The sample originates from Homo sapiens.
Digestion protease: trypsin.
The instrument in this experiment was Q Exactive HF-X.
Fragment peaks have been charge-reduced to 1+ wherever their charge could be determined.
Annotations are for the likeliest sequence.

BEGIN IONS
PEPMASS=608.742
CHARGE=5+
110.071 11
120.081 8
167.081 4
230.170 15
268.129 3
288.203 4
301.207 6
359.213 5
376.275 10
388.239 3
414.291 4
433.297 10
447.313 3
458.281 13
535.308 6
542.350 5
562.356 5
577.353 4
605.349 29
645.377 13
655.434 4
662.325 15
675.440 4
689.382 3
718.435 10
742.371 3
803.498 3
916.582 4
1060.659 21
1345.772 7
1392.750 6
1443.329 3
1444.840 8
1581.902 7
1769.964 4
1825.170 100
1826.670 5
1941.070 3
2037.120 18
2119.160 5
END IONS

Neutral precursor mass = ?
3038.674 Da; that is (m/z − 1.00728) times 5.

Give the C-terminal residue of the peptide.
Lysine, i.e. K.

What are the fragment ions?
* 605.349 = b3
* 2037.120 = y15
* 230.170 = tag ion
* 645.377 = y4
* 458.281 = b2
* 110.071 = imm. H
* 718.435 = b4
* 433.297 = y2
* 376.275 = y1
* 1444.840 = y9
* 120.081 = imm. F
* 1345.772 = y8
* 1581.902 = y10
* 359.213 = b1
* 1769.964 = y12
* 577.353 = a3

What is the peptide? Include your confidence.
  [TMT6plex]-EVFLPSTPGLGMHVEVK[TMT6plex]DPDGK[TMT6plex] (very strong)

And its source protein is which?
Transmembrane emp24 domain-containing protein 4 (TMED4, Q7Z7H5), residues 66 to 87.

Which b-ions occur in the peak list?
b1, b2, b3 and b4.

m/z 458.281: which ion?
m/z 458.281: b2, the first 2 residues (EV), charge 1+.